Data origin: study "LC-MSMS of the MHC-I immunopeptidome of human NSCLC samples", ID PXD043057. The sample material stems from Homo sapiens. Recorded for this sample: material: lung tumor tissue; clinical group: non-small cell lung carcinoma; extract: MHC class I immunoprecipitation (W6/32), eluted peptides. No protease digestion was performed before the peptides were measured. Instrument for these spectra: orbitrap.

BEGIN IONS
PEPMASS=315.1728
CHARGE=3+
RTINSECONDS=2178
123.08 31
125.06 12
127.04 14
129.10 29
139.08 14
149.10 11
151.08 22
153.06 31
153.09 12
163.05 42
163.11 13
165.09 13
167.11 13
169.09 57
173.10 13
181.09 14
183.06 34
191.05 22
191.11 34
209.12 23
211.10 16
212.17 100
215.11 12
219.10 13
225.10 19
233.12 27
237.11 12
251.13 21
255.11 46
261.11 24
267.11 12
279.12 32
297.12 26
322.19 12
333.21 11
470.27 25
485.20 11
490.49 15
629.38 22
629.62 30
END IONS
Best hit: VSCAIHSKV
ID confidence: 85%
Next best: -
Modifications: none; Molecular formula: C40H70N12O12S; Calculated monoisotopic mass: 942.4957 Da; Error: +0.9 ppm; Intensity explained: 5%; Measured neutral mass: 942.497 Da; Residues the ladder does not order: V1-I5, S7-V9
Fragment matches: y3 2+ = 167.11, y3 = 333.21, y4 = 470.27